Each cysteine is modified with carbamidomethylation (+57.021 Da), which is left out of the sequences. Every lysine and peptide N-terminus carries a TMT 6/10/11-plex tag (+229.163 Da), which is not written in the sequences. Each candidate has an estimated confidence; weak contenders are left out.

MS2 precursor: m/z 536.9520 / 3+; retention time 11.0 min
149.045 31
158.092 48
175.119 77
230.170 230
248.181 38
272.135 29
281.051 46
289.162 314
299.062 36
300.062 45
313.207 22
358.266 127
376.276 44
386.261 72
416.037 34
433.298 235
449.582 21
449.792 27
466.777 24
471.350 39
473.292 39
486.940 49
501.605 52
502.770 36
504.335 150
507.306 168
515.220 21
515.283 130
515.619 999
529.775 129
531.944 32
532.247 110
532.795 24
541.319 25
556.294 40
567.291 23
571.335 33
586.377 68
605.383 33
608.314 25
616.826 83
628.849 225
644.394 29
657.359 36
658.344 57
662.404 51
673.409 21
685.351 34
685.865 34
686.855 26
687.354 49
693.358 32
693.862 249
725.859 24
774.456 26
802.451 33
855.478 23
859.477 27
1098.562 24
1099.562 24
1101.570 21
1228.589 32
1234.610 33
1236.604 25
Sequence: M(+15.99)VEKDQDGGR [99%]
PTMs: oxidation on M1
Precursor error: -0.1 ppm
Bond coverage: 6 of 9
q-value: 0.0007
Precursor neutral mass: 1607.834 Da
Fragment ions:
158.092,y1-NH3
175.119,y1
230.170,tag ion
272.135,y3-NH3
289.162,y3
502.770,y7++
515.220,y5-NH3
515.619,p-CH4SO+++
532.247,y5
541.319,b3-CH4SO
567.291,y8++
608.314,y9-NH3++
616.826,y9++

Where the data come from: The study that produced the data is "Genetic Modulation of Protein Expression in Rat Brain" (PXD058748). Sample organism: Rattus norvegicus. Experimental condition: material: whole brain. Peptides were generated by digestion with trypsin. Instrument = Orbitrap Fusion; fragmentation = HCD.